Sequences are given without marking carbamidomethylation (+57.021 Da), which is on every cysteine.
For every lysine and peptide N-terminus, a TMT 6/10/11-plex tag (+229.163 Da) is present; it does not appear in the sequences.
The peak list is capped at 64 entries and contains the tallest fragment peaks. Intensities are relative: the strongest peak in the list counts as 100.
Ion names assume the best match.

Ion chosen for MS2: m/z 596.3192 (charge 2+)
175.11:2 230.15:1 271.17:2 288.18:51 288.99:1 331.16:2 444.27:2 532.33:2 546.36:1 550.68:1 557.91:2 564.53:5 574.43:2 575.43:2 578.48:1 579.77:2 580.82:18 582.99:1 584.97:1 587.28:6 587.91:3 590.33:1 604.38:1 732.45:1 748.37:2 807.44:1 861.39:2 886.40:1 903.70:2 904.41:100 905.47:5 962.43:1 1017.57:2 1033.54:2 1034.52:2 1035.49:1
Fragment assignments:
175.11  y1 +R
288.18  y2 +I
904.41  b7
1017.57  b8 +I
271.17  y2-NH3
905.47  b7 13C
Peptide candidates:
#1 TLCGAGDIR (prob. 0.99)
Modifications: only the fixed ones
Molecular formula: C46[13C]4H87N14[15N]O16S
Calculated monoisotopic mass: 1190.6280 Da
Error: -3.5 ppm
Cleavages seen: 2 of 8
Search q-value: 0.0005
Observed mass: 1190.624 Da
Residues the ladder does not order: T1-D7

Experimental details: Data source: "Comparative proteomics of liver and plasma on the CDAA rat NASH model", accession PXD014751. Species sampled: Rattus norvegicus. Recorded for this sample: strain: Han Wistar (RjHan:WI); time: 12 weeks on diet; diet: CDAA and CSAA animals mixed in one TMT plex. Enzymatic digestion was performed using trypsin. Instrument and fragmentation method: Orbitrap Fusion Lumos, CID. Fragment m/z values are accurate only to about 0.5.